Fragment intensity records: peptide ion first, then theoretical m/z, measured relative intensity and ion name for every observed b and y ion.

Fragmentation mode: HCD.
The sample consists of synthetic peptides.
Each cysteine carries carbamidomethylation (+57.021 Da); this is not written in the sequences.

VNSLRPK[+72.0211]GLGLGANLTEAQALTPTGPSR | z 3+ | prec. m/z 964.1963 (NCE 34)
175.119: 13 "y(1)+"
214.119: 7 "b(2)+"
301.151: 5 "b(3)+"
307.666: 2 "y(6)++"
359.204: 6 "y(3)+"
416.225: 13 "y(4)+"
517.273: 5 "y(5)+"
547.819: 7 "b(10)++"
570.336: 20 "b(5)+"
604.362: 3 "b(11)++"
614.320: 100 "y(12)++"
614.326: 100 "y(6)+"
632.872: 8 "b(12)++"
668.391: 4 "b(13)++"
715.373: 59 "y(7)+"
725.412: 5 "b(14)++"
781.954: 9 "b(15)++"
828.457: 48 "y(8)+"
867.505: 11 "b(7)+"
899.495: 48 "y(9)+"
924.526: 9 "b(8)+"
932.518: 2 "b(18)++"
996.547: 4 "b(19)++"
1027.553: 35 "y(10)+"
1032.066: 2 "b(20)++"
1037.610: 19 "b(9)+"
1094.632: 23 "b(10)+"
1098.590: 36 "y(11)+"
1207.716: 22 "b(11)+"
1227.633: 28 "y(12)+"
1264.737: 13 "b(12)+"
1328.680: 30 "y(13)+"
1335.774: 18 "b(13)+"
1441.765: 4 "y(14)+"
1449.817: 13 "b(14)+"
1555.807: 3 "y(15)+"
1562.901: 4 "b(15)+"
1663.949: 2 "b(16)+"
1683.866: 2 "y(17)+"
1792.992: 3 "b(17)+"
1864.029: 2 "b(18)+"

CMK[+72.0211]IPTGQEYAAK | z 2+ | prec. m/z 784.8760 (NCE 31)
147.113: 82 "y(1)+"
218.150: 10 "y(2)+"
289.187: 4 "y(3)+"
452.250: 9 "y(4)+"
482.740: 9 "y(9)++"
581.293: 9 "y(5)+"
640.786: 2 "b(10)++"
704.861: 7 "y(12)++"
709.352: 2 "y(6)+"
766.373: 12 "y(7)+"
860.400: 1 "b(7)+"
867.421: 6 "y(8)+"
964.473: 100 "y(9)+"
988.459: 2 "b(8)+"
1077.557: 14 "y(10)+"
1277.674: 8 "y(11)+"
1280.565: 1 "b(10)+"
1408.714: 2 "y(12)+"

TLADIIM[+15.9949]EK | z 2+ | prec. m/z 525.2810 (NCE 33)
147.113: 16 "y(1)+"
215.139: 68 "b(2)+"
276.155: 6 "y(2)+"
286.176: 6 "b(3)+"
325.183: 9 "y(5)++"
401.203: 7 "b(4)+"
423.191: 33 "y(3)+"
536.275: 21 "y(4)+"
649.359: 19 "y(5)+"
764.386: 30 "y(6)+"
835.423: 100 "y(7)+"
948.507: 4 "y(8)+"

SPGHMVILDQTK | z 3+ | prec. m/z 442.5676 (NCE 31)
147.113: 28 "y(1)+"
190.090: 6 "b(4)++"
242.114: 4 "b(3)+"
246.127: 3 "y(4)++"
248.160: 41 "y(2)+"
255.610: 14 "b(5)++"
302.669: 9 "y(5)++"
305.144: 7 "b(6)++"
359.211: 48 "y(6)++"
361.686: 5 "b(7)++"
376.219: 15 "y(3)+"
379.172: 29 "b(4)+"
418.228: 10 "b(8)++"
491.246: 69 "y(4)+"
510.213: 24 "b(5)+"
542.795: 9 "y(9)++"
571.305: 13 "y(10)++"
604.330: 100 "y(5)+"
609.281: 45 "b(6)+"
619.832: 16 "y(11)++"
717.414: 59 "y(6)+"
722.365: 17 "b(7)+"
816.483: 15 "y(7)+"
835.449: 1 "b(8)+"
947.523: 10 "y(8)+"
1078.535: 1 "b(10)+"
1084.582: 4 "y(9)+"

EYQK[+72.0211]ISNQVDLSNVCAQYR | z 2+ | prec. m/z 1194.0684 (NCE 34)
175.119: 100 "y(1)+"
293.113: 14 "b(2)+"
338.182: 41 "y(2)+"
421.172: 47 "b(3)+"
466.241: 25 "y(3)+"
537.278: 31 "y(4)+"
621.288: 90 "b(4)+"
796.384: 49 "b(13)++"

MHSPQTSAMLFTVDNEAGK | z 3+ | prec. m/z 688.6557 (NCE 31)
147.113: 37 "y(1)+"
204.134: 27 "y(2)+"
227.099: 4 "b(4)++"
269.107: 43 "b(2)+"
275.171: 44 "y(3)+"
291.129: 2 "b(5)++"
356.139: 6 "b(3)+"
366.680: 7 "y(7)++"
404.214: 3 "y(4)+"
420.687: 1 "b(8)++"
490.738: 6 "y(9)++"
518.257: 35 "y(5)+"
542.749: 15 "b(10)++"
581.250: 6 "b(5)+"
633.284: 90 "y(6)+"
666.807: 1 "b(12)++"
682.298: 10 "b(6)+"
732.352: 91 "y(7)+"
769.330: 3 "b(7)+"
833.400: 100 "y(8)+"
840.367: 61 "b(8)+"
895.398: 8 "b(16)++"
971.407: 76 "b(9)+"
980.468: 98 "y(9)+"
1084.491: 42 "b(10)+"
1093.552: 22 "y(10)+"
1224.593: 6 "y(11)+"

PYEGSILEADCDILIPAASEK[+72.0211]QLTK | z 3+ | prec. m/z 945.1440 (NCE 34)
147.113: 7 "y(1)+"
248.160: 4 "y(2)+"
261.123: 4 "b(2)+"
361.245: 4 "y(3)+"
390.166: 9 "b(3)+"
447.187: 6 "b(4)+"
489.303: 5 "y(4)+"
534.219: 5 "b(5)+"
572.814: 22 "y(10)++"
629.356: 3 "y(11)++"
647.304: 11 "b(6)+"
689.419: 12 "y(5)+"
760.388: 18 "b(7)+"
818.462: 4 "y(6)+"
889.430: 19 "b(8)+"
905.494: 13 "y(7)+"
960.467: 9 "b(9)+"
976.531: 17 "y(8)+"
1047.568: 11 "y(9)+"
1075.494: 9 "b(10)+"
1144.621: 100 "y(10)+"
1257.705: 6 "y(11)+"
1370.789: 3 "y(12)+"